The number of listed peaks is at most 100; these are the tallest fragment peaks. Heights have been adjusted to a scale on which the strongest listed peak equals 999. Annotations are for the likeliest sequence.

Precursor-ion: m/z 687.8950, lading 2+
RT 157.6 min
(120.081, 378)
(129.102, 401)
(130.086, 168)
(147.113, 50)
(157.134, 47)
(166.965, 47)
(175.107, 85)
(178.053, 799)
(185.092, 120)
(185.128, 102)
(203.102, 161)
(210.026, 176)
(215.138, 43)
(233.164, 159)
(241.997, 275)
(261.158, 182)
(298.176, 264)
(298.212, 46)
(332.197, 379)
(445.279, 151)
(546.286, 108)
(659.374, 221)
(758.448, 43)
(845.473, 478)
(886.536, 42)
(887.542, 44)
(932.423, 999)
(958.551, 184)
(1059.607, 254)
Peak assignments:
| m/z | ion |
|---|---|
| 129.102 | y1-H2O |
| 130.086 | y1-NH3 |
| 147.113 | y1 |
| 175.107 | a2 |
| 185.092 | b2-H2O |
| 203.102 | b2 |
| 298.176 | b3-H2O |
| 546.286 | y5 |
| 659.374 | y6 |
| 758.448 | y7 |
| 845.473 | y8 |
| 958.551 | y9 |
| 1059.607 | y10 |
Leading candidate: TTLTLSVIAEAQK
Certainty: 0.99
Formula: C60H107N15O21; Monoisotopic mass: 1373.7766 Da; Share of listed intensity explained: 40%; Cleavages seen: 8 of 12; Species: Pseudomonas putida; Residues the ladder does not order: A9-Q12

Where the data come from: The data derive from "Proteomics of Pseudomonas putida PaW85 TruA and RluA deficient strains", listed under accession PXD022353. Sample species: Pseudomonas putida KT2440. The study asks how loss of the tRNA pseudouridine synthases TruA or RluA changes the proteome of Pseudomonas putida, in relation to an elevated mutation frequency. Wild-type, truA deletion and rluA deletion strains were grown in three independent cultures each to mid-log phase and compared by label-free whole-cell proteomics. Conditions of this sample: strain: PaW85 (KT2440 isogenic); material: whole cells; genotype: truA deletion; medium: M9 glucose + casamino acids; time: mid-log phase. Protease used: trypsin. Acquisition was done on LTQ Orbitrap XL.